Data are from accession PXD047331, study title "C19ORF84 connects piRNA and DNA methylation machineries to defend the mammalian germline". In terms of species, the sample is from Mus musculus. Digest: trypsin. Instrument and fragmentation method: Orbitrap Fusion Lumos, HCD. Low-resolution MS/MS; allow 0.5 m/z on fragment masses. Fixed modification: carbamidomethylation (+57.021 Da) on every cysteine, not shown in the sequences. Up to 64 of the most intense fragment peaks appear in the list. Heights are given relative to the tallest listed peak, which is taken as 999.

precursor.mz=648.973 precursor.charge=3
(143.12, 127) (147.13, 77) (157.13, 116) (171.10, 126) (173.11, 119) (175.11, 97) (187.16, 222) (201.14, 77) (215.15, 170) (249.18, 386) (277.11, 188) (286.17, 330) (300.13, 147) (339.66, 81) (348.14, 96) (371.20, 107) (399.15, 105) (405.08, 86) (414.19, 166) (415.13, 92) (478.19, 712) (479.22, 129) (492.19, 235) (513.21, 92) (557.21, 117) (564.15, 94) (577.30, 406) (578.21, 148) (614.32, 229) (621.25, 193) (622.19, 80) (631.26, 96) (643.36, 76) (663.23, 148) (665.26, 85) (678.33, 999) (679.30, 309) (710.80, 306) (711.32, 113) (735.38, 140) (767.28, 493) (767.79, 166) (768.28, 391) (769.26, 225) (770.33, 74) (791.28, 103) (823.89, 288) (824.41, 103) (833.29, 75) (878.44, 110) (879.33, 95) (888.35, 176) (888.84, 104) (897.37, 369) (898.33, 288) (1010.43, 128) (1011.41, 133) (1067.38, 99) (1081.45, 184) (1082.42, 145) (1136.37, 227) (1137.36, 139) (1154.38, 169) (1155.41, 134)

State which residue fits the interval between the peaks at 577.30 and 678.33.
The spacing comes out at 101.03. That corresponds to threonine (T), residue mass 101.05.

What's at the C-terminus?
Arginine, written R.

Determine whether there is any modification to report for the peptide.
Yes, it bears oxidation on M15.

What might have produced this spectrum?
YIASEVCEDSITVGM[Oxidation]VR [confident]

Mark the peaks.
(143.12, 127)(unassigned) (147.13, 77)(unassigned) (157.13, 116)(unassigned) (171.10, 126)(unassigned) (173.11, 119)(unassigned) (175.11, 97)(y1) (187.16, 222)(unassigned) (201.14, 77)(unassigned) (215.15, 170)(unassigned) (249.18, 386)(a2) (277.11, 188)(b2) (286.17, 330)(unassigned) (300.13, 147)(unassigned) (339.66, 81)(y6^2+) (348.14, 96)(b3) (371.20, 107)(unassigned) (399.15, 105)(unassigned) (405.08, 86)(unassigned) (414.19, 166)(unassigned) (415.13, 92)(unassigned) (478.19, 712)(y4) (479.22, 129)(y4 13C) (492.19, 235)(unassigned) (513.21, 92)(unassigned) (557.21, 117)(unassigned) (564.15, 94)(b5) (577.30, 406)(y5) (578.21, 148)(y5 13C) (614.32, 229)(unassigned) (621.25, 193)(unassigned) (622.19, 80)(unassigned) (631.26, 96)(unassigned) (643.36, 76)(unassigned) (663.23, 148)(b6) (665.26, 85)(unassigned) (678.33, 999)(y6) (679.30, 309)(y6 13C) (710.80, 306)(unassigned) (711.32, 113)(unassigned) (735.38, 140)(unassigned) (767.28, 493)(unassigned) (767.79, 166)(unassigned) (768.28, 391)(unassigned) (769.26, 225)(unassigned) (770.33, 74)(unassigned) (791.28, 103)(unassigned) (823.89, 288)(unassigned) (824.41, 103)(unassigned) (833.29, 75)(unassigned) (878.44, 110)(y8) (879.33, 95)(unassigned) (888.35, 176)(unassigned) (888.84, 104)(unassigned) (897.37, 369)(unassigned) (898.33, 288)(unassigned) (1010.43, 128)(unassigned) (1011.41, 133)(unassigned) (1067.38, 99)(b9) (1081.45, 184)(unassigned) (1082.42, 145)(unassigned) (1136.37, 227)(b10-H2O) (1137.36, 139)(b10-H2O 13C) (1154.38, 169)(b10) (1155.41, 134)(b10 13C)

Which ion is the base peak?
m/z: 678.33 | Ion: y6 | Description: the last 6 residues (TVGMVR), charge 1+